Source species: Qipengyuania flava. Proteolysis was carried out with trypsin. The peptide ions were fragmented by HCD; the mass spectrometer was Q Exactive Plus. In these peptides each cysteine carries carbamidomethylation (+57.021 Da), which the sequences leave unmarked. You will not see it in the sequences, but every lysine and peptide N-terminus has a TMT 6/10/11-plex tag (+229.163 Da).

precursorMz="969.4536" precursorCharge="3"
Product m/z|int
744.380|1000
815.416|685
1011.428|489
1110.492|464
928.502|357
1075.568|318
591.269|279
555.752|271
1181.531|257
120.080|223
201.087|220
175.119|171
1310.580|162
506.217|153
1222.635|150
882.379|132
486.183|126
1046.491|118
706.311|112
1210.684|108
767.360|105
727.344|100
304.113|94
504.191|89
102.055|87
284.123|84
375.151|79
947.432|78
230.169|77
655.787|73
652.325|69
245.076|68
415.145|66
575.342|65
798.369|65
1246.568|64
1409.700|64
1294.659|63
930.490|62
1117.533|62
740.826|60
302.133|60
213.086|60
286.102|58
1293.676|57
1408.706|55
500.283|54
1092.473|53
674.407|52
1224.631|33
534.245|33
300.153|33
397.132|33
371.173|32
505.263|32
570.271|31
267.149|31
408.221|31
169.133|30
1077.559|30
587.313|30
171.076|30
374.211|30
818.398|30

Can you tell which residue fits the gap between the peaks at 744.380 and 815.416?
The residue mass of alanine (A) is 71.037, which matches the gap of 71.036.

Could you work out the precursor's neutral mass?
2905.339 Da, obtained as 3 × (m/z − 1.00728).

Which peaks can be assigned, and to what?
- 102.055: Imm-E
- 120.080: Imm-F
- 175.119: y1+
- 201.087: internal AE
- 230.169: intact tag
- 245.076: internal DE
- 284.123: internal AET-H2O
- 286.102: internal TSD-H2O
- 300.153: internal EVA
- 302.133: internal AET
- 304.113: internal TSD
- 371.173: internal PLC
- 374.211: y3+
- 375.151: internal TSDA
- 505.263: b2+
- 534.245: y4+
- 570.271: internal PLCQA
- 652.325: b3+
- 744.380: y6+
- 767.360: b4+
- 815.416: y7+
- 882.379: b5+
- 928.502: y8+
- 947.432: b6-CH4SO+
- 1011.428: b6+
- 1046.491: b7-CH4SO+
- 1075.568: y9+
- 1092.473: b7-H2O+
- 1110.492: b7+
- 1117.533: b8-CH4SO+
- 1181.531: b8+
- 1222.635: y10+
- 1246.568: b9-CH4SO+
- 1293.676: y11+
- 1310.580: b9+
- 1408.706: y12+
- 1409.700: y12+ M+1

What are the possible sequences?
M(ox)QFDDEVAETSDAFFLAPLCQAR (prob. 0.99)

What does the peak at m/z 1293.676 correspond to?
m/z 1293.676 is y11+: the last 11 residues (AFFLAPLCQAR), charge 1+.

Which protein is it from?
HTH araC/xylS-type domain-containing protein (EKJ_04100, A0A3T1CF46), residues 60 to 82 (other genes whose proteins hold it: 1).

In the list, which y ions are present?
y1, y3, y4, y6, y7, y8, y9, y10, y11 and y12.